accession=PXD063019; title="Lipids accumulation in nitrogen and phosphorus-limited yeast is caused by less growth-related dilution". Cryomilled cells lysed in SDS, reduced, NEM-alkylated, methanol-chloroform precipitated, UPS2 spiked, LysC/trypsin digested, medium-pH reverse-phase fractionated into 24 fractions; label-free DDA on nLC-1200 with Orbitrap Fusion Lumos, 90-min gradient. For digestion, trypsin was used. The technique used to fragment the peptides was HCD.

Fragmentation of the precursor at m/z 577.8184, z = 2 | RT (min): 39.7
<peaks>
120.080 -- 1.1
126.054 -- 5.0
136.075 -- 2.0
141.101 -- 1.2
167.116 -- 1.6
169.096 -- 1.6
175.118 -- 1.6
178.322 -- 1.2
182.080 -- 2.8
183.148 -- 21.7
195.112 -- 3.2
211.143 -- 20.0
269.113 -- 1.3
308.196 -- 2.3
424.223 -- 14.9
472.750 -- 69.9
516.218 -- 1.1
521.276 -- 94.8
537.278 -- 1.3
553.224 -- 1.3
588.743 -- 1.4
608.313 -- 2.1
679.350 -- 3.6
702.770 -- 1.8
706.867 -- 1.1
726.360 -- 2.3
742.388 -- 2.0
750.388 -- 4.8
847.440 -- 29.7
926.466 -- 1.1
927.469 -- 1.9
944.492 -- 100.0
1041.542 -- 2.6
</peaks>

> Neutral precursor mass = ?
1153.622 Da, i.e. (m/z − 1.00728) × 2.

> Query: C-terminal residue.
Arginine, i.e. R.

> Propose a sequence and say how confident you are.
{"IPPPAAAQSFR": "99%"}

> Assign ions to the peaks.
120.080 = imm. F, 141.101 = PA-CO internal, 167.116 = PP-CO internal, 169.096 = PA internal, 175.118 = y1, 183.148 = a2, 195.112 = PP internal, 211.143 = b2, 308.196 = b3, 424.223 = y8++, 472.750 = y9++, 521.276 = y10++, 537.278 = y4, 608.313 = y5, 679.350 = y6, 750.388 = y7, 847.440 = y8, 927.469 = y9-NH3, 944.492 = y9, 1041.542 = y10